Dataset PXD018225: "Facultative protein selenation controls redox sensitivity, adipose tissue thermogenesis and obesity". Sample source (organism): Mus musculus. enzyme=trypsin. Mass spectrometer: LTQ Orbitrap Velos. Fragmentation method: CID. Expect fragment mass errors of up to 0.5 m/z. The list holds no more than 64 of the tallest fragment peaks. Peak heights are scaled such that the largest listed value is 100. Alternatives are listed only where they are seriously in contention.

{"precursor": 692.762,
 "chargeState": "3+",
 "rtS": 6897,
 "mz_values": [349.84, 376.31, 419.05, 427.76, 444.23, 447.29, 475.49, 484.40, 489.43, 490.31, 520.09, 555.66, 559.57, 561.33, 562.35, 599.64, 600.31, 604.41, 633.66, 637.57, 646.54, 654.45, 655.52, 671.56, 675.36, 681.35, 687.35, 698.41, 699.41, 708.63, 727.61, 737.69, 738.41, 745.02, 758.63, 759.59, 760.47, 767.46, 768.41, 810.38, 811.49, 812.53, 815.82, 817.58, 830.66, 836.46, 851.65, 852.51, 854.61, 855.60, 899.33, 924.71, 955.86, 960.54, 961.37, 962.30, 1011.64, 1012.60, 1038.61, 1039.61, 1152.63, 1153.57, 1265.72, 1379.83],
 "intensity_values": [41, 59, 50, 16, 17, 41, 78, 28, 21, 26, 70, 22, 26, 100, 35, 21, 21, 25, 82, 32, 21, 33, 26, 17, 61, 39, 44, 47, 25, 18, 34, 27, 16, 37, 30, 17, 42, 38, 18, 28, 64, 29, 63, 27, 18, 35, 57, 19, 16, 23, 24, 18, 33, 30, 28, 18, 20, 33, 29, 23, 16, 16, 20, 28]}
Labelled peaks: y4^2 at 349.84, y1 at 376.31, b6^2 at 427.76, b2 at 444.23, y2 at 447.29, b7^2 at 484.40, y7^2 or b8^2 at 520.09, y8^2 at 555.66, y3 at 561.33, y3 isotope at 562.35, b10^2 at 633.66, y10-H2O^2 at 646.54, b4 at 654.45, y4 at 698.41, y4 isotope at 699.41, b12^2 at 758.63, b5 at 767.46, y5 at 811.49, y5 isotope at 812.53, b13^2 at 815.82, b6-H2O at 836.46, b6 at 854.61, y6 at 924.71, y7 or b8 at 1038.61, b9 at 1152.63, b10 at 1265.72
Sequence: (tmt)-DVPLISLANILHNAK(tmt)
Reliability: almost certain
Other candidates: none
Formula: C89[13C]8H164N22[15N]2O25
Theoretical neutral mass: 2075.2509 Da
Source protein: Tetratricopeptide repeat protein 17 (Ttc17, E9PVB5)
Position in protein: 1108-1122
Taxon: Mus musculus
Residues the ladder does not order: D1-V2, P3-L4, A8-N9